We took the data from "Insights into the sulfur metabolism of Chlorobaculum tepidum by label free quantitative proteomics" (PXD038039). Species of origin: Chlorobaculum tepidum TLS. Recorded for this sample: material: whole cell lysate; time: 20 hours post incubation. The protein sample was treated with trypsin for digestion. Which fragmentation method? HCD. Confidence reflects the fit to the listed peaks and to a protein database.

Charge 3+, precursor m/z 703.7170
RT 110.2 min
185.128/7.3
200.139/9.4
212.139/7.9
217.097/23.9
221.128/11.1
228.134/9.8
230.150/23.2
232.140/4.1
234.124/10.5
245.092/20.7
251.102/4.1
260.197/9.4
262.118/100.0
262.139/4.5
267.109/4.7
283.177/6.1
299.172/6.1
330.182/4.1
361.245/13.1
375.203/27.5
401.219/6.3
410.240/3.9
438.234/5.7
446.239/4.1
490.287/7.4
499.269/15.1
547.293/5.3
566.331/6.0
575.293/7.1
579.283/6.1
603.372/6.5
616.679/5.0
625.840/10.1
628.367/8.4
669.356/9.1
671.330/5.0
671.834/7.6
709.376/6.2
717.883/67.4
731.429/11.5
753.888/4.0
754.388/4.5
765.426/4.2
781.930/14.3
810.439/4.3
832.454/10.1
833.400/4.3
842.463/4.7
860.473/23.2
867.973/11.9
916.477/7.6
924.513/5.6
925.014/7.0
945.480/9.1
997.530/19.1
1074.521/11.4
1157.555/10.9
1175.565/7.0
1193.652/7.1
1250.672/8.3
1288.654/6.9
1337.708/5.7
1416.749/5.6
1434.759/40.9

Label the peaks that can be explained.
{"y2": 260.197, "y3": 361.245, "y4": 490.287, "y5": 603.372, "y6": 731.429, "y7": 860.473, "y8": 997.530, "y8 2+": 499.269, "y10": 1193.652, "y11": 1250.672, "y11 2+": 625.840, "y12": 1337.708, "y12 2+": 669.356, "y13": 1434.759, "y13 2+": 717.883, "y14 2+": 781.930, "y15 2+": 832.454, "y16 2+": 867.973, "y17 2+": 924.513, "y17 3+": 616.679, "b2": 262.118, "b3": 375.203, "b4": 446.239, "b14 2+": 753.888, "y7-H2O": 842.463, "y13-H2O": 1416.749, "y13-NH3 2+": 709.376, "b2-NH3": 245.092, "a2": 234.124, "internal LA": 185.128, "internal NL-CO": 200.139, "internal TK-H2O": 212.139, "internal NL": 228.134, "internal TK": 230.150, "internal HE": 267.109, "internal NLA": 299.172, "internal PSGPV": 438.234, "internal PSGPVH": 575.293, "b14 2+ M+1": 754.388, "y17 2+ M+1": 925.014}

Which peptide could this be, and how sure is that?
FNLATKPSGPVHEQLETLK
Match probability: 0.99
Other possibilities: none